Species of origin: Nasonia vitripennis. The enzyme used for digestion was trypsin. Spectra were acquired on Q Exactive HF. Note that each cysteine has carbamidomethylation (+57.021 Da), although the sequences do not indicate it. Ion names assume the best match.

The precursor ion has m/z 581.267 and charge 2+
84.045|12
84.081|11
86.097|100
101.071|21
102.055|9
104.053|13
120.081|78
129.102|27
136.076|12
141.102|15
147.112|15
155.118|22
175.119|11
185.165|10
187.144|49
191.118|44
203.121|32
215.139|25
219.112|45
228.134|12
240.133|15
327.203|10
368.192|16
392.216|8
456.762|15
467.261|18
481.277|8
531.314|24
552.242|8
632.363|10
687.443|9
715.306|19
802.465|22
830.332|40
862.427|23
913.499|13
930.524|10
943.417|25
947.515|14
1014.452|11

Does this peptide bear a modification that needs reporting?
No, nothing to report.

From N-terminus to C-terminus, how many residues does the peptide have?
Its length is 10 residues.

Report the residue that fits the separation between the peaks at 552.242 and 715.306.
The gap equals 163.064 and corresponds to tyrosine (Y), which has a residue mass of 163.063.

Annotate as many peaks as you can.
| m/z | ion |
|---|---|
| 147.11 | y1 |
| 392.22 | y4 |
| 552.24 | y5 |
| 715.31 | y6 |
| 830.33 | y7 |
| 943.42 | y8 |
| 1014.45 | y9 |
| 219.11 | b2 |
| 129.10 | y1-H2O |
| 191.12 | a2 |
| 84.08 | immonium K-NH3 |
| 86.10 | immonium L/I |
| 120.08 | immonium F |
| 136.08 | immonium Y |

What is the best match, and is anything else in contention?
- FAIDYCTSGK (prob. 99%)
Likely interfering peptide: VMQGLTPSSLK, charge 2, m/z 580.82; its peaks: y5 531.31, y6 632.36, y8 802.47, y9 930.52